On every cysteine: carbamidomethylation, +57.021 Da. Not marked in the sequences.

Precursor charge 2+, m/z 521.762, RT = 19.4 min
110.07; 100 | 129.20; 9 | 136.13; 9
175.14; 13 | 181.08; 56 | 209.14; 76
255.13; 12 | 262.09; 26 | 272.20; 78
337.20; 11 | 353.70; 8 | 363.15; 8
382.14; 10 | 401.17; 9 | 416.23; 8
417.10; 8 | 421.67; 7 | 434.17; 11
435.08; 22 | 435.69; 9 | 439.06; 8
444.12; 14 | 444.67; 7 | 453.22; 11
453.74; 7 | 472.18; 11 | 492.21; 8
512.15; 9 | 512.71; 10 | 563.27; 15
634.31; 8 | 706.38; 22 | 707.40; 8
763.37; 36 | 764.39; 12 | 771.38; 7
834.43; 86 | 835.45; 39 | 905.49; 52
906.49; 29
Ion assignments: 175.14 [y1 +R] | 272.20 [y2 +P] | 401.17 [y3 +E] | 472.18 [y4 +A] | 706.38 [y6 +PH] | 353.70 [y6(2+)] | 763.37 [y7 +G] | 382.14 [y7(2+)] | 834.43 [y8 +A] | 905.49 [y9 +A] | 453.22 [y9(2+)] | 209.14 [b2 +HA] | 337.20 [b4 +AG] | 434.17 [b5 +P] | 771.38 [b8 +HAE] | 255.13 [y2-NH3] | 262.09 [b3-H2O] | 416.23 [b5-H2O] | 181.08 [a2] | 512.71 [precursor-H2O(2+)] | 707.40 [y6 isotope] | 764.39 [y7 isotope] | 835.45 [y8 isotope] | 906.49 [y9 isotope]
Top candidate: HAAGPHAEPR (99%)
Chemical formula: C44H67N17O13
Backbone bonds with an ion: 9 of 9
From protein: Phytanoyl-CoA dioxygenase (CHLRE_07g320900v5, A0A2K3DJ17)
Position in protein: 144-153
Measured neutral mass: 1041.509 Da
Order not fixed by the main ion series: none

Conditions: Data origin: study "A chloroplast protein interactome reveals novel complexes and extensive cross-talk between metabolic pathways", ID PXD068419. The biological material was derived from Chlamydomonas reinhardtii. Protease for the digest: trypsin. The spectra were recorded on Orbitrap Fusion Lumos. MS2 resolution: low (0.5 m/z tolerance).